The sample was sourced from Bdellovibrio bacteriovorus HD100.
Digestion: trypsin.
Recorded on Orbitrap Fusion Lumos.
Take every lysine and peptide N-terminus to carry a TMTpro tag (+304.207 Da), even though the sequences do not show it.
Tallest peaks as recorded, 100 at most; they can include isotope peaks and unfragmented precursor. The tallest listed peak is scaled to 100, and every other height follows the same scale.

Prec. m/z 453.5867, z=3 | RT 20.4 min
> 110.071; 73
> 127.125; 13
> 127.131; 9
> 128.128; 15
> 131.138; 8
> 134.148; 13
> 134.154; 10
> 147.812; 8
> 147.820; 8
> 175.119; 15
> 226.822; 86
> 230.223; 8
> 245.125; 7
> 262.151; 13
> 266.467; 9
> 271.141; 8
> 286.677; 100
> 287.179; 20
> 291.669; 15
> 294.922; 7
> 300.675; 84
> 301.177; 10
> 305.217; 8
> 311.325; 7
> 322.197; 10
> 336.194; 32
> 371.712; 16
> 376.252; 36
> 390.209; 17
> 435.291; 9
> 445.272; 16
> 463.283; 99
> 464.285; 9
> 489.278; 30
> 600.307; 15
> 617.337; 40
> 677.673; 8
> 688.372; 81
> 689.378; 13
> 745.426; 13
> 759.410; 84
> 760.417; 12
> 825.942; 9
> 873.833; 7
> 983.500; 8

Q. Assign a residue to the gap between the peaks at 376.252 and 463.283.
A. A residue mass of 87.032, that of serine (S), matches the observed gap of 87.031.

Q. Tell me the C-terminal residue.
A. It is arginine (R).

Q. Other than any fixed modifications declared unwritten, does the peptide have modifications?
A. No, none.

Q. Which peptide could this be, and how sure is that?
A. ASHAAQVQSR
Assignment confidence: 99%
Other possibilities: none in contention

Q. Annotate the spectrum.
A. 110.071 immonium H; 127.125 reporter ion; 127.131 reporter ion; 128.128 reporter ion; 131.138 reporter ion; 134.148 reporter ion; 134.154 reporter ion; 175.119 y1; 245.125 y2-NH3; 262.151 y2; 271.141 internal-AAQ; 291.669 b3-H2O^2; 300.675 b3^2; 301.177 b3^2+i; 305.217 tag ion; 336.194 b4^2; 371.712 b5^2; 376.252 b1; 390.209 y3; 435.291 a2; 445.272 b2-H2O; 463.283 b2; 464.285 b2+i; 489.278 y4; 600.307 y5-NH3; 617.337 y5; 688.372 y6; 689.378 y6+i; 759.410 y7; 760.417 y7+i; 983.500 y9

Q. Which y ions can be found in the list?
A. y1, y2, y3, y4, y5, y6, y7 and y9.

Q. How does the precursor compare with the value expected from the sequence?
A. Error -0.3 ppm vs. calculated m/z 453.5868.

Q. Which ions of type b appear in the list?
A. b1, b2, b3, b4 and b5.